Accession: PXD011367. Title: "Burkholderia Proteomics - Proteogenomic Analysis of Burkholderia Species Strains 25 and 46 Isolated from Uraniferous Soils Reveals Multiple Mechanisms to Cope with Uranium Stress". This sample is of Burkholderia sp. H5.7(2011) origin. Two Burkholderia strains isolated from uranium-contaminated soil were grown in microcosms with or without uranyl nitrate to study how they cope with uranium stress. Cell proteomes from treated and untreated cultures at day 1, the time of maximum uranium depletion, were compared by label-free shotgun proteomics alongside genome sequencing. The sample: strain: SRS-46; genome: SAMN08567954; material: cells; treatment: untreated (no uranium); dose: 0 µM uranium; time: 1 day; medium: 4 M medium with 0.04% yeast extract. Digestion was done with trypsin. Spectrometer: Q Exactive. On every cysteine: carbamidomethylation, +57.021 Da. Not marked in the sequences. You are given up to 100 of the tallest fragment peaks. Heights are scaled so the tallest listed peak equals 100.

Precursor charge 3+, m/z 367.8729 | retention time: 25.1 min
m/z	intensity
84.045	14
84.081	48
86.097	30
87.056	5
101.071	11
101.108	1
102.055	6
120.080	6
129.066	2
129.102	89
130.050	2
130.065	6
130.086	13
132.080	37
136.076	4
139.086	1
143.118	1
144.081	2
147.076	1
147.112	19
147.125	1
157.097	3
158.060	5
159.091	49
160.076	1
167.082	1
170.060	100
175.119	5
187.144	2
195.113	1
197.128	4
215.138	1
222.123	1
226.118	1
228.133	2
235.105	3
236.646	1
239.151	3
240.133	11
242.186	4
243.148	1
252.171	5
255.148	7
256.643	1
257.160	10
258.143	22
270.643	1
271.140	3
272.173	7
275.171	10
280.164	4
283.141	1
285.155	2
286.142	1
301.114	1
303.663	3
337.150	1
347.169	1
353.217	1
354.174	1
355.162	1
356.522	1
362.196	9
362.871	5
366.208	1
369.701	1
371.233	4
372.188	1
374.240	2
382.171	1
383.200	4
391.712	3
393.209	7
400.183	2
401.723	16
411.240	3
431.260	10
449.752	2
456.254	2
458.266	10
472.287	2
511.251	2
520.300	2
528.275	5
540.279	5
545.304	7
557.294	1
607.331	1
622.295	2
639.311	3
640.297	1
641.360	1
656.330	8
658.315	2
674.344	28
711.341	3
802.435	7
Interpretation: WLKENGVQK
Reliability: very strong, 99%
Intensity explained: 62% | Bonds covered: 8 of 8 | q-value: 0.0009 | Measured neutral mass: 1100.597 Da | Order not shown by the fragments: none
Matched peaks: y1 at 147.112 | y2 at 275.171 | y3 at 374.240 | y4 at 431.260 | y5 at 545.304 | y6 at 674.344 | y7 at 802.435 | y7++ at 401.723 | y8++ at 458.266 | y1-H2O at 129.102 | y1-NH3 at 130.086 | y2-H2O at 257.160 | y2-NH3 at 258.143 | y5-NH3 at 528.275 | y6-H2O at 656.330 | y7-NH3++ at 393.209 | y8-NH3++ at 449.752 | b3-NH3 at 411.240 | b4-NH3 at 540.279 | b4-NH3++ at 270.643 | b6-NH3 at 711.341 | a2 at 272.173 | p-NH3+++ at 362.196 | NGV internal at 271.140 | GVQ internal at 285.155 | ENG internal at 301.114 | KEN-H2O internal at 354.174 | KEN internal at 372.188 | ENGV internal at 400.183 | immonium E-H2O at 84.045 | immonium K-NH3 at 84.081 | immonium L/I at 86.097 | immonium N at 87.056 | immonium Q at 101.071 | immonium K at 101.108 | immonium E at 102.055 | immonium W at 159.091